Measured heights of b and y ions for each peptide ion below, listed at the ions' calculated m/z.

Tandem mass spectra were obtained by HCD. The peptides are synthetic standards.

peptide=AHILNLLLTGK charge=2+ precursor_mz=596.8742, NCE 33
147.113; I=5 <y1>
204.134; I=13 <y2>
209.103; I=100 <b2>
275.161; I=1 <b5++>
305.182; I=20 <y3>
322.187; I=33 <b3>
331.703; I=1 <b6++>
388.245; I=1 <b7++>
418.266; I=10 <y4>
435.271; I=3 <b4>
436.284; I=1 <y8++>
444.787; I=1 <b8++>
495.311; I=1 <b9++>
531.350; I=4 <y5>
549.314; I=3 <b5>
561.356; I=10 <y10++>
644.434; I=2 <y6>
662.398; I=5 <b6>
758.477; I=5 <y7>
775.482; I=4 <b7>
871.561; I=14 <y8>
888.567; I=1 <b8>
984.645; I=14 <y9>
989.614; I=1 <b9>
1046.636; I=1 <b10>
1121.704; I=1 <y10>

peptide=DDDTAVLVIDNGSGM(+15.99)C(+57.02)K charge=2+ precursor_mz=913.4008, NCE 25
307.143; I=8 <y2>
447.136; I=7 <b4>
518.173; I=43 <b5>
617.241; I=53 <b6>
655.254; I=7 <y6>
730.325; I=61 <b7>
769.297; I=11 <y7>
829.394; I=58 <b8>
884.324; I=73 <y8>
942.478; I=7 <b9>
997.408; I=98 <y9>
1096.476; I=97 <y10>
1209.560; I=100 <y11>
1308.629; I=37 <y12>

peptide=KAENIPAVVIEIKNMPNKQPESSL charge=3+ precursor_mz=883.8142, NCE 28
132.102; I=5 <y1>
200.139; I=9 <b2>
219.134; I=8 <y2>
306.166; I=9 <y3>
329.182; I=14 <b3>
412.237; I=10 <b8++>
443.225; I=4 <b4>
461.771; I=12 <b9++>
518.313; I=15 <b10++>
532.261; I=100 <y5>
556.309; I=52 <b5>
582.835; I=10 <b11++>
660.320; I=12 <y6>
686.848; I=7 <y12++>
724.399; I=12 <b7>
743.390; I=8 <y13++>
760.446; I=17 <b14++>
823.467; I=26 <b8>
825.966; I=25 <b15++>
922.536; I=34 <b9>
931.514; I=5 <b17++>
995.561; I=12 <b18++>
999.511; I=50 <y9>
1035.620; I=13 <b10>
1047.567; I=39 <y19++>
1059.591; I=35 <b19++>
1130.551; I=8 <y10>
1164.662; I=19 <b11>
1172.638; I=8 <b21++>
1225.652; I=6 <y22++>
1244.594; I=10 <y11>
1277.746; I=7 <b12>

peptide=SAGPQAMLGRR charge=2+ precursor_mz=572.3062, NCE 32
159.076; I=18 <b2>
175.119; I=64 <y1>
216.098; I=9 <b3>
352.205; I=4 <y6++>
388.242; I=8 <y3>
441.209; I=4 <b5>
464.761; I=43 <y8++>
493.272; I=100 <y9++>
501.326; I=11 <y4>
512.246; I=10 <b6>
528.790; I=21 <y10++>
632.366; I=11 <y5>
703.403; I=16 <y6>
831.462; I=5 <y7>
969.493; I=34 <b10>

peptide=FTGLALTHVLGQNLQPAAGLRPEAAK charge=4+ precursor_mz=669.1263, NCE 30
145.097; I=1 <y3++>
147.113; I=16 <y1>
218.150; I=3 <y2>
249.123; I=62 <b2>
258.145; I=2 <y5++>
289.187; I=6 <y3>
306.145; I=16 <b3>
360.877; I=3 <y11+++>
419.229; I=8 <b4>
421.232; I=3 <b8++>
456.767; I=5 <y9++>
470.766; I=3 <b9++>
490.266; I=4 <b5>
492.285; I=4 <y10++>
515.282; I=4 <y5>
527.308; I=3 <b10++>
540.812; I=100 <y11++>
604.841; I=22 <y12++>
619.848; I=4 <b12++>
657.369; I=14 <y19+++>
661.383; I=12 <y13++>
671.383; I=3 <y6>
676.870; I=7 <b13++>
691.052; I=12 <y20+++>
718.404; I=13 <y14++>
728.746; I=14 <y21+++>
752.425; I=38 <y22+++>
752.759; I=47 <b22+++>
782.434; I=4 <y15++>
790.120; I=6 <y23+++>
809.127; I=78 <y24+++>
810.944; I=26 <y16++>
819.452; I=4 <b24+++>
841.489; I=11 <y8>
842.810; I=21 <y25+++>
843.131; I=30 <b25+++>
867.487; I=20 <y17++>
912.526; I=6 <y9>
917.005; I=7 <b18++>
917.021; I=7 <y18++>
940.525; I=6 <b9>
983.563; I=4 <y10>
985.550; I=6 <y19++>
1080.616; I=45 <y11>
1208.675; I=5 <y12>

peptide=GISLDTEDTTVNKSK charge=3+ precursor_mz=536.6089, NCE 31
147.113; I=16 <y1>
171.113; I=29 <b2>
234.145; I=10 <y2>
258.145; I=9 <b3>
362.240; I=4 <y3>
446.740; I=2 <y8++>
476.283; I=8 <y4>
511.262; I=3 <y9++>
561.786; I=19 <y10++>
575.351; I=5 <y5>
619.299; I=47 <y11++>
675.841; I=20 <y12++>
719.357; I=100 <y13++>
731.357; I=4 <b14++>
777.446; I=9 <y7>
892.473; I=13 <y8>
1021.516; I=8 <y9>
1122.564; I=6 <y10>
1237.591; I=11 <y11>

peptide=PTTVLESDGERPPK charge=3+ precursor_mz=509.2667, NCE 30
147.113; I=10 <y1>
171.113; I=44 <y3++>
199.108; I=37 <b2>
244.166; I=8 <y2>
249.163; I=7 <y4++>
300.155; I=9 <b3>
313.685; I=5 <y5++>
341.218; I=20 <y3>
342.195; I=36 <y6++>
399.224; I=30 <b4>
399.709; I=7 <y7++>
443.225; I=36 <y8++>
507.746; I=20 <y9++>
512.308; I=19 <b5>
564.288; I=64 <y10++>
593.291; I=14 <b11++>
613.822; I=36 <y11++>
626.362; I=11 <y5>
641.350; I=11 <b6>
641.817; I=8 <b12++>
664.346; I=100 <y12++>
683.383; I=42 <y6>
690.344; I=3 <b13++>
714.870; I=98 <y13++>
798.410; I=19 <y7>
843.409; I=3 <b8>
885.442; I=46 <y8>
1014.485; I=30 <y9>
1127.569; I=16 <y10>

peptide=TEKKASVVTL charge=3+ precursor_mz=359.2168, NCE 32
132.102; I=100 <y1>
231.098; I=31 <b2>
233.150; I=22 <y2>
372.716; I=10 <b7++>
487.287; I=4 <b4>
558.325; I=9 <b5>
645.357; I=10 <b6>
744.425; I=20 <b7>
843.493; I=4 <b8>

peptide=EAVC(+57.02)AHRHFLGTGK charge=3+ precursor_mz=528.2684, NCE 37
147.113; I=43 <y1>
201.087; I=59 <b2>
204.134; I=60 <y2>
300.155; I=5 <b3>
305.182; I=28 <y3>
362.203; I=67 <y4>
380.211; I=10 <y7++>
475.287; I=43 <y5>
481.225; I=9 <b8++>
526.791; I=41 <y9++>
554.759; I=7 <b9++>
562.310; I=47 <y10++>
611.301; I=4 <b10++>
622.356; I=23 <y6>
642.325; I=100 <y11++>
691.859; I=40 <y12++>
718.846; I=14 <b13++>
727.378; I=15 <y13++>
759.415; I=19 <y7>
824.383; I=5 <b7>
915.516; I=15 <y8>
961.442; I=5 <b8>
1052.575; I=13 <y9>
1123.612; I=8 <y10>
1283.643; I=2 <y11>

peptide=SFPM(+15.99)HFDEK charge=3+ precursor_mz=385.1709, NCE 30
147.113; I=100 <y1>
235.108; I=16 <b2>
276.155; I=60 <y2>
338.158; I=13 <y5++>
391.182; I=16 <y3>
411.676; I=5 <y6++>
460.203; I=40 <y7++>
538.251; I=30 <y4>
675.310; I=56 <y5>
822.345; I=12 <y6>

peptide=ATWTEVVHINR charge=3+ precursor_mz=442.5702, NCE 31
173.092; I=36 <b2>
175.119; I=14 <y1>
270.156; I=39 <y4++>
289.162; I=22 <y2>
319.690; I=20 <y5++>
359.171; I=1 <b3>
369.224; I=22 <y6++>
402.246; I=47 <y3>
433.746; I=21 <y7++>
484.270; I=78 <y8++>
539.305; I=100 <y4>
577.309; I=15 <y9++>
627.833; I=2 <y10++>
638.373; I=80 <y5>
737.442; I=51 <y6>
866.484; I=50 <y7>
967.532; I=36 <y8>

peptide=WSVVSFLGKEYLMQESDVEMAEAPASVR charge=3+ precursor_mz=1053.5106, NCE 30
175.119; I=26 <y1>
274.119; I=16 <b2>
361.219; I=6 <y3>
373.187; I=22 <b3>
472.255; I=12 <b4>
529.309; I=100 <y5>
567.303; I=6 <b10++>
600.346; I=68 <y6>
705.377; I=7 <b12++>
706.356; I=6 <b6>
729.389; I=52 <y7>
800.426; I=63 <y8>
931.467; I=57 <y9>
1060.509; I=72 <y10>
1133.599; I=12 <b10>
1159.578; I=21 <y11>
1274.604; I=14 <y12>
1361.637; I=26 <y13>
1409.746; I=17 <b12>
1490.679; I=11 <y14>
1540.787; I=9 <b13>

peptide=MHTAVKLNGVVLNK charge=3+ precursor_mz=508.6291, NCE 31
147.113; I=26 <y1>
221.099; I=2 <b4++>
261.156; I=28 <y2>
269.107; I=100 <b2>
370.154; I=10 <b3>
374.240; I=16 <y3>
391.223; I=2 <b7++>
441.191; I=7 <b4>
448.245; I=2 <b8++>
473.308; I=17 <y4>
492.814; I=12 <y9++>
526.289; I=6 <b10++>
540.260; I=16 <b5>
542.348; I=7 <y10++>
572.377; I=2 <y5>
575.824; I=6 <b11++>
577.866; I=12 <y11++>
628.390; I=48 <y12++>
629.398; I=23 <y6>
632.366; I=3 <b12++>
696.920; I=14 <y13++>
743.441; I=24 <y7>
781.439; I=2 <b7>
856.525; I=18 <y8>
984.620; I=7 <y9>
1051.572; I=2 <b10>
1083.688; I=2 <y10>